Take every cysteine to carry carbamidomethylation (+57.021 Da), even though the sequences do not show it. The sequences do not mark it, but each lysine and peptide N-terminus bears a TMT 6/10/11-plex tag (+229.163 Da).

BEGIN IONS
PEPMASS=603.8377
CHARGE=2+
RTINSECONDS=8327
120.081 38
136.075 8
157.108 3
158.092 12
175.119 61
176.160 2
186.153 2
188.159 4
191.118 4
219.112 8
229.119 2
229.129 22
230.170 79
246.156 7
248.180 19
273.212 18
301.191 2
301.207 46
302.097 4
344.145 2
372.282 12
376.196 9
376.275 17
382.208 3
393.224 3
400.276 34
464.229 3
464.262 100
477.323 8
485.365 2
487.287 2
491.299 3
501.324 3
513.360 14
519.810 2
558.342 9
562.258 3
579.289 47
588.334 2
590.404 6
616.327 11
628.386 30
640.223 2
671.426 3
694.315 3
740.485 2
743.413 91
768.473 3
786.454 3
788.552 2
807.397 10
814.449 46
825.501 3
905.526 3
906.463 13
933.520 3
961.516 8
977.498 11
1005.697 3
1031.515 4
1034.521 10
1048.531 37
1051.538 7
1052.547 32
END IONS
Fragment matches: 175.119 is y_1 +R, 246.156 is y_2 +A, 393.224 is y_3 +F, 464.262 is y_4 +A, 579.289 is y_5 +D, 694.315 is y_6 +D, 807.397 is y_7 +I, 906.463 is y_8 +V, 301.207 is b_1 +A, 400.276 is b_2 +V, 513.360 is b_3 +I, 628.386 is b_4 +D, 743.413 is b_5 +D, 814.449 is b_6 +A, 961.516 is b_7 +F, 157.108 is y_1-H2O, 158.092 is y_1-NH3, 229.129 is y_2-NH3, 376.196 is y_3-NH3, 562.258 is y_5-NH3, 273.212 is a_1, 372.282 is a_2, 485.365 is a_3, 786.454 is a_6, 933.520 is a_7, 191.118 is internal AF-CO, 219.112 is internal AF, 229.119 is internal ID, 302.097 is internal DDA, 344.145 is internal IDD, 120.081 is imm F, 230.170 is tag ion
Suggested sequence: AVIDDAFAR - very high, 99%
Calculated monoisotopic mass: 1205.6607 Da
Error: +0.1 ppm
Intensity explained: 76%
Bonds covered: 8 of 8
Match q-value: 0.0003
Source protein: Matrix metalloproteinase-9 (MMP9, P14780)
Residues: 135-143
Precursor neutral mass: 1205.661 Da
Residues the ladder does not order: none

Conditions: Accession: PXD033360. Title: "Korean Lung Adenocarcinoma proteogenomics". Sample species: Homo sapiens. Sample conditions: material: lung tissue; clinical group: never-smoker lung adenocarcinoma without EGFR or ALK alteration; extract: tryptic peptides, high-pH reversed-phase fraction, global proteome; fraction: 11. The protease used was trypsin. Data were collected with HCD fragmentation on Q Exactive.